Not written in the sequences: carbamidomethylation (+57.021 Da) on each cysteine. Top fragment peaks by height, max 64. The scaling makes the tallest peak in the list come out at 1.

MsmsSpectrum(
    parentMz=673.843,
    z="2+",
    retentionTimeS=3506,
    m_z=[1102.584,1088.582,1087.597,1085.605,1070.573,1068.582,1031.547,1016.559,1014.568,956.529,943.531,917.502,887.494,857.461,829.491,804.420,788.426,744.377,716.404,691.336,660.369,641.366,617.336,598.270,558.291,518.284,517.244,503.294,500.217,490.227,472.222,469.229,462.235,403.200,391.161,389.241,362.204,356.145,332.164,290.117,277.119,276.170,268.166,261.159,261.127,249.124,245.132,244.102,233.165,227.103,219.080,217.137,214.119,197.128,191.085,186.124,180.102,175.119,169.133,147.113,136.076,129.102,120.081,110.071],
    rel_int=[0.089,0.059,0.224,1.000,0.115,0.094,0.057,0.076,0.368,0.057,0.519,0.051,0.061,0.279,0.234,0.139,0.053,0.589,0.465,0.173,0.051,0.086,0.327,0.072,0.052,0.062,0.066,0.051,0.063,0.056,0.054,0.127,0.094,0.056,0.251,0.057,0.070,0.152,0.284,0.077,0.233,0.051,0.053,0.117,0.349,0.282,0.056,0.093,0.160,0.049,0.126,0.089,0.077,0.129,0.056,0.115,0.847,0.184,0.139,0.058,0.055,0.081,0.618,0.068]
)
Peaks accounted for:
mz,ion
147.11,y1+ +K
389.24,y3+ +IE
518.28,y4+ +E
744.38,y6+ +PE
857.46,y7+ +L
956.53,y8+ +V
1070.57,y9+ +N
277.12,b2+ +FE
391.16,b3+ +N
490.23,b4+ +V
129.10,y1-H2O+
472.22,b4-H2O+
249.12,a2+
462.24,a4+
356.15,int(PEE)
469.23,int(LPEE)
598.27,int(PEEIE)
120.08,imm. F
Top hit: FENVLPEEIEK [0.99]
PTMs: none | Monoisotopic mass: 1345.6765 Da | Share of listed intensity explained: 30% | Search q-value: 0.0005 | Source protein: Precorrin-8X methylmutase (cbiC, A0A857DLU0) | Location: 5-15 | Observed mass: 1345.671 Da | Residues whose order the peaks leave open: F1-E2, P6-E7, I9-E10
Probable second peptide in the scan: IM(+15.99)AANLVNNLTR [z=2] - y1+ 175.12, b2+ 261.13, b3+ 332.16, b4+ 403.20, y4+ 503.29, b5+ 517.24, y5+ 617.34, y6+ 716.40, y7+ 829.49, y8+ 943.53, y9+ 1014.57, y10+ 1085.61

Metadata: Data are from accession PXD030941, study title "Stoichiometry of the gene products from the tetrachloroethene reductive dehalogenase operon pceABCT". Sample organism: Dehalobacter restrictus. Digestion: trypsin. Mass spectrometer: Orbitrap Exploris 480. Fragmentation method: HCD.